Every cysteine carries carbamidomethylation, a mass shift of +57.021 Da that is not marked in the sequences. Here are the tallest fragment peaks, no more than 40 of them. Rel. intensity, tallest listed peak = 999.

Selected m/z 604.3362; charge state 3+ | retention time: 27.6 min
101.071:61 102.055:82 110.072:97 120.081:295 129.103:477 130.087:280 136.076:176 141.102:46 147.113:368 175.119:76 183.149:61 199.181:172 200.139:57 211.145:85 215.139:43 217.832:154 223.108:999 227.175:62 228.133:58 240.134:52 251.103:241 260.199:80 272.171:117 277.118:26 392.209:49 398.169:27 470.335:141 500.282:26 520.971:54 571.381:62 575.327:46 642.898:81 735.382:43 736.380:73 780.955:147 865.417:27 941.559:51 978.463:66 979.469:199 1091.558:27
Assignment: SYFEKSKEQLTPLIK, 0.99
Elemental formula: C84H135N19O25
Share of listed intensity explained: 78%
Protein match: Apolipoprotein A-II (APOA2, P02652)
Protein positions: 63-77
Organism: Homo sapiens
Order taken from the database: K5-K7, E8-L10, P12-L13
Annotated peaks:
101.071 61 immonium Q
102.055 82 immonium E
110.072 97 n/a
120.081 295 immonium F
129.103 477 y1-H2O+
130.087 280 y1-NH3+
136.076 176 immonium Y
141.102 46 n/a
147.113 368 y1+
175.119 76 n/a
183.149 61 PL-CO internal
199.181 172 LI-CO internal
200.139 57 n/a
211.145 85 PL internal
215.139 43 LT internal
217.832 154 n/a
223.108 999 a2+
227.175 62 LI internal
228.133 58 n/a
240.134 52 n/a
251.103 241 b2+
260.199 80 y2+
272.171 117 n/a
277.118 26 FE internal
392.209 49 n/a
398.169 27 b3+
470.335 141 y4+
500.282 26 n/a
520.971 54 y13+++
571.381 62 y5+
575.327 46 y14+++
642.898 81 y11++
735.382 43 n/a
736.380 73 n/a
780.955 147 y13++
865.417 27 n/a
941.559 51 y8+
978.463 66 n/a
979.469 199 n/a
1091.558 27 n/a

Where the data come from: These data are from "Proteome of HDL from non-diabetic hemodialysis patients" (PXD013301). Sample origin: Homo sapiens. The study characterises the protein composition of HDL particles isolated from plasma of non-diabetic hemodialysis patients and compares it with HDL from healthy potential kidney donors. Label-free quantification identifies HDL proteins that are more or less abundant in hemodialysis patients. Conditions of this sample: material: HDL from plasma; clinical group: healthy control (potential kidney donor). Enzyme: trypsin. Source instrument: Q Exactive.